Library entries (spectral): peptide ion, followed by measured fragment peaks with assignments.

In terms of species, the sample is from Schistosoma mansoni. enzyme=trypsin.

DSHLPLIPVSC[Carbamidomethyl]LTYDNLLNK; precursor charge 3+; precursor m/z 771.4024
(169.13,272) internal PV-CO
(175.12,78)
(183.15,71) internal LP-CO
(186.12,34)
(187.14,52) internal LT-CO
(197.13,205) internal PV
(200.14,32) internal NL-CO
(201.12,36)
(207.11,65)
(209.09,38)
(211.14,119) internal LP
(213.09,50)
(215.14,40) internal LT
(228.13,144) internal NL
(230.08,37) internal DN
(233.17,43)
(242.15,42)
(248.07,94) internal SC[Carbamidomethyl]
(261.16,236) y2
(266.15,49) internal PVS-H2O
(284.16,121) internal PVS
(295.10,32)
(312.16,44)
(322.12,54) b3-H2O
(330.44,39)
(335.17,61)
(340.13,549) b3
(343.16,50) internal DNL
(357.21,66) y3-NH3
(374.24,168) y3
(393.14,33) internal YDN
(393.83,156)
(393.87,68)
(412.17,37)
(425.22,58) a4
(435.20,33) b4-H2O
(444.19,60) internal PVSC[Carbamidomethyl]
(453.21,750) b4
(487.33,51) y4
(548.32,104)
(550.26,46) b5
(574.37,46)
(601.37,84) y5
(607.27,123)
(635.35,43) a6
(645.34,61) b6-H2O
(647.39,82)
(663.35,432) b6
(681.21,43)
(716.39,194) y6
(748.44,202) a7
(760.40,75)
(776.43,999) b7
(830.44,61)
(859.47,512)
(879.46,435) y7
(932.94,54)
(980.50,639) y8
(1093.58,139) y9
(1340.65,239) y11
(1575.32,459)
(1575.59,65)
(1890.37,78)
(2262.37,73)
Match probability: 99%

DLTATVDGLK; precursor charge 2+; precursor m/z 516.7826
(74.06,95) imm T
(84.05,31)
(84.08,76) imm K-NH3
(86.10,352) imm L/I
(88.04,55) a1
(102.06,36)
(110.07,18)
(120.08,275)
(129.10,80) y1-H2O
(130.09,54) y1-NH3
(136.08,43)
(141.10,54)
(145.10,97) internal TA-CO
(147.11,151) y1
(156.10,22)
(159.11,49)
(169.10,21)
(173.09,45) internal TA
(175.12,35)
(183.11,67)
(183.15,20)
(187.11,52)
(198.35,78)
(201.12,999) a2
(211.14,18)
(215.14,18) internal LT
(229.12,208) b2
(245.08,17)
(249.12,196)
(256.13,14)
(258.15,19)
(260.20,27) y2
(272.12,23) internal VDG
(277.12,156)
(284.16,22)
(312.16,91) b3-H2O
(317.22,248) y3
(330.17,23) b3
(344.15,19)
(355.20,47)
(432.25,151) y4
(458.26,22)
(470.22,15)
(473.28,113)
(531.31,118) y5
(586.37,31)
(587.37,64)
(627.64,16)
(631.37,17)
(632.36,379) y6
(640.33,19)
(683.42,111)
(684.42,255)
(703.40,337) y7
(746.39,70)
(754.46,68)
(755.46,217)
(772.47,21)
(786.43,40) y8-H2O
(804.45,445) y8
(814.43,20)
(845.46,28)
(884.50,24)
(933.51,27)
Match probability: 99%